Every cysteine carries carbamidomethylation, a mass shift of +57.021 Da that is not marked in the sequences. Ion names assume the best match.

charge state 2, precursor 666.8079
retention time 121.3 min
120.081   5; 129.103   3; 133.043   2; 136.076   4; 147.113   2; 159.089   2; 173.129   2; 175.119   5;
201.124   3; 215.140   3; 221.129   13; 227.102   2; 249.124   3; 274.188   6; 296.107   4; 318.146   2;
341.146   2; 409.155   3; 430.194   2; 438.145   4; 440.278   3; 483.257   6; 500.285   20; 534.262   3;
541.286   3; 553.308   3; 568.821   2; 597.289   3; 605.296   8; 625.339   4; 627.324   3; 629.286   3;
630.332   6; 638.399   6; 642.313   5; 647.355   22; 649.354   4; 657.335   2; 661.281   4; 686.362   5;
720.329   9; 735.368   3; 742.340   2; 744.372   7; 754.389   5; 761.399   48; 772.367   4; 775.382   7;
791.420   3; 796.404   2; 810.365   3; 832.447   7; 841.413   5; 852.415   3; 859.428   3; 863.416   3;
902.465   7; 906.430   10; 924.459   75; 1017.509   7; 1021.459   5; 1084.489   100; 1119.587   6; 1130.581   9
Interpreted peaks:
m/z 175.119: y1
m/z 274.188: y2
m/z 500.285: y4
m/z 647.355: y5
m/z 761.399: y6
m/z 924.459: y7
m/z 1084.489: y8
m/z 249.124: b2
m/z 409.155: b3
m/z 483.257: y4-NH3
m/z 630.332: y5-NH3
m/z 744.372: y6-NH3
m/z 221.129: a2
m/z 227.102: internal-PE
m/z 438.145: internal-CYN
m/z 120.081: F immonium
m/z 133.043: C(cam) immonium
m/z 136.076: Y immonium
Suggested sequence: TFCYNFPEVR (0.99)
Modified residues: only the fixed ones | Elemental formula: C61H85N15O17S | Theoretical neutral mass: 1331.5969 Da | Precursor error: +3.3 ppm | Backbone bonds with an ion: 7 of 9 | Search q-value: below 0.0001 | Neutral mass: 1331.601 Da | Order taken from the database: T1-F2, P7-E8

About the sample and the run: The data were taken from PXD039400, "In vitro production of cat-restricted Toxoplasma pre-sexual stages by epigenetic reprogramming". Organisms in this study: Homo sapiens and Toxoplasma gondii RH. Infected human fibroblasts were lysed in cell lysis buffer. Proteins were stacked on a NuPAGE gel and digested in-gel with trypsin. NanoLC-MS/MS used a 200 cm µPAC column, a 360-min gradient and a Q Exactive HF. Recorded for this sample: strain: RH AP2XII-1 mAID / AP2XI-2 mAID; material: infected human foreskin fibroblast cells; genotype: AP2XII-1 and AP2XI-2 conditional double knockdown (auxin-inducible degron); treatment: indole-3-acetic acid (AP2 depletion); time: 48 h; medium: DMEM with 10% fetal bovine serum. The sample was digested using trypsin. The measurements were made on Q Exactive HF.